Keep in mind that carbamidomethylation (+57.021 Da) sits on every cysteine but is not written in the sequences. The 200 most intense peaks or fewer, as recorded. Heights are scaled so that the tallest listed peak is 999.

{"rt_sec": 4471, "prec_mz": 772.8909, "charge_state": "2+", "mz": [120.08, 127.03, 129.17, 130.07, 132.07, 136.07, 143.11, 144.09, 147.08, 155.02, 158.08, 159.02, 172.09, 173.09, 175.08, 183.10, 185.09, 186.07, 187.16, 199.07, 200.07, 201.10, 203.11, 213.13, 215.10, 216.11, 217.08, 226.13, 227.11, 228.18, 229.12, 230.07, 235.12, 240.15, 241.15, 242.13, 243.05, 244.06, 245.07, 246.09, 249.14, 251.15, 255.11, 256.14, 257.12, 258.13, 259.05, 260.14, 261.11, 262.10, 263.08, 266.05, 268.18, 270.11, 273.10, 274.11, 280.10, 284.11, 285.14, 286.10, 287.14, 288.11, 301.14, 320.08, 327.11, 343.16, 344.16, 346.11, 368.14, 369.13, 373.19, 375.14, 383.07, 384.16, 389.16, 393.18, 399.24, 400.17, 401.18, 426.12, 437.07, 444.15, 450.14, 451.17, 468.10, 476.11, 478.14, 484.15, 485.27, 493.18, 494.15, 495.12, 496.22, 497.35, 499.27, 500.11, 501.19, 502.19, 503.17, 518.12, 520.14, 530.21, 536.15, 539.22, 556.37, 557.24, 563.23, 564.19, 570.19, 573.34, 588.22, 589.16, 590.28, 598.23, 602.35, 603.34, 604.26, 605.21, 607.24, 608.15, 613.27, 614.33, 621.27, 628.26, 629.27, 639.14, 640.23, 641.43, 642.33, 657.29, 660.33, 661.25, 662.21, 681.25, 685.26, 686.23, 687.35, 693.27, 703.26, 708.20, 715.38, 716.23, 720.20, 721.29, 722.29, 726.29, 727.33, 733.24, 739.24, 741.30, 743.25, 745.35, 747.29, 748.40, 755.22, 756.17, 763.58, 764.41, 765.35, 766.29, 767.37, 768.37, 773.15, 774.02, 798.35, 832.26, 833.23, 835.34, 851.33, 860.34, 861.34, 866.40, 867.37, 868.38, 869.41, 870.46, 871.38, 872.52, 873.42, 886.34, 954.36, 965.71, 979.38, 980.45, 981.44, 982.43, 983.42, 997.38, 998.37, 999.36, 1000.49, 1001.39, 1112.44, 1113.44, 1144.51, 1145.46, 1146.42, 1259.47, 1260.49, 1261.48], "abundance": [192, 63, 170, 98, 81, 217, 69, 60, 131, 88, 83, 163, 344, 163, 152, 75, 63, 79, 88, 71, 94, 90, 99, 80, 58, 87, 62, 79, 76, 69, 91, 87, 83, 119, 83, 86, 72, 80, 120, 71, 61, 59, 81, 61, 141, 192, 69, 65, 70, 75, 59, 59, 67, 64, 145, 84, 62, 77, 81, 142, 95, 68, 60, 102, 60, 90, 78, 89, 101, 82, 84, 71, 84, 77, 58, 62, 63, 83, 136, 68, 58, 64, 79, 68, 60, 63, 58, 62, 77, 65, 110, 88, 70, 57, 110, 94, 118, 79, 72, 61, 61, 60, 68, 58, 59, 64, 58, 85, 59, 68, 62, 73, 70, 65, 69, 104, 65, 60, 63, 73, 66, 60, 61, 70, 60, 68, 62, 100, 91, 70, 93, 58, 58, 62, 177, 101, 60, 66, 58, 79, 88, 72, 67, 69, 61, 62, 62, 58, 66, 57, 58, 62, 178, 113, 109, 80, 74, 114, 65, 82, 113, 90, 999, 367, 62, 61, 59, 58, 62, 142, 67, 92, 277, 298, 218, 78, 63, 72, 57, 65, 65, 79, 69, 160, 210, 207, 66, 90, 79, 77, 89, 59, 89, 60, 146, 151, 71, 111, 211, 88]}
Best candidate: DFGLDHLSSGDLLR, probability 0.99
Modified residues: none; Chemical formula: C67H105N19O23; Precursor error: +2.7 ppm; Share of listed intensity explained: 15%; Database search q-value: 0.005; Order not fixed by the main ion series: D1-F2, D5-H6, G10-D11
Explained peaks: 120.08 imm F | 158.08 y1-NH3 | 175.08 y1 | 235.12 a2 | 245.07 b2-H2O | 263.08 b2 | 270.11 y2-H2O | 320.08 b3 | 401.18 y3 | 499.27 y4-NH3 or y9++ | 530.21 b5-H2O | 573.34 y5 | 657.29 a6 | 660.33 y6 | 685.26 b6 | 686.23 b6 iso1 | 747.29 y7 | 748.40 y7 iso1 | 798.35 b7 | 860.34 y8 | 861.34 y8 iso1 | 867.37 b8-H2O | 954.36 b9-H2O | 1112.44 y10 | 1113.44 y10 iso1 | 1144.51 b11

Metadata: Taxon: Exaiptasia diaphana. Sample conditions: material: host tissue fraction (symbionts removed). Enzyme used for proteolysis: trypsin. Setup: Orbitrap Fusion Lumos, HCD. Fragment masses are of low resolution, good to about 0.5 m/z.